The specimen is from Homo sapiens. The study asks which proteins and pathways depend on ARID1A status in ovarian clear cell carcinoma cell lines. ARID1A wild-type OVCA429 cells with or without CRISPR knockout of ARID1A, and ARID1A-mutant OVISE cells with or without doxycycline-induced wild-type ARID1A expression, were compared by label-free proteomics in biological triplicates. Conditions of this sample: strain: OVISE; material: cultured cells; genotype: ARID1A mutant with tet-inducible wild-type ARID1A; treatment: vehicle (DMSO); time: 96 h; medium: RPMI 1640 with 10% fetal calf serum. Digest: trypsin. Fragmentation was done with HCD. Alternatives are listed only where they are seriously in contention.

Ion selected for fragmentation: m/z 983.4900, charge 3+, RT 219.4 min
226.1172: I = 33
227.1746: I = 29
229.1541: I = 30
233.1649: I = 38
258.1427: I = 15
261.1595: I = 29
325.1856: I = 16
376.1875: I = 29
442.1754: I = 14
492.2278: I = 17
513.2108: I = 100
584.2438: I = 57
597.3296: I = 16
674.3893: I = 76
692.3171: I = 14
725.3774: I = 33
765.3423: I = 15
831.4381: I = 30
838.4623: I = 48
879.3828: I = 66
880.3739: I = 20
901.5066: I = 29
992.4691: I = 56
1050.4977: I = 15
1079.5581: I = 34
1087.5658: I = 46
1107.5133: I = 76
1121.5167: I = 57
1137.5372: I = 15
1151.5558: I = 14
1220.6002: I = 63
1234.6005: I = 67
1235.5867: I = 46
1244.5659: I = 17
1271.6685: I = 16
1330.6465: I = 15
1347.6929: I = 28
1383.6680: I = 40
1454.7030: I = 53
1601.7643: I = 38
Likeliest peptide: IIDPSAQISPTDSEFIIELNC(cam)LTDEK
Probability correct: 90%
Next best: none found
Chemical formula: C128H206N30O47S | Calculated mass: 2947.4372 Da | Error: +3.7 ppm | From protein: Protein FAM199X (FAM199X, Q6PEV8) | Protein positions: 215-240 | Measured neutral mass: 2947.448 Da | Order not shown by the fragments: D3-A6, S9-E14, C21-L22, T23-K26
Interpreted peaks: 227.1746: b2+, 233.1649: int. FI-CO, 258.1427: y2-H2O+, 261.1595: int. FI, 492.2278: y4+, 597.3296: b6+, 725.3774: b7+, 765.3423: y6+, 838.4623: b8+, 879.3828: y7+, 992.4691: y8+, 1121.5167: y9+, 1220.6002: b12-H2O+, 1234.6005: y10+, 1330.6465: y11-NH3+, 1347.6929: y11+, 1454.7030: b14+, 1601.7643: b15+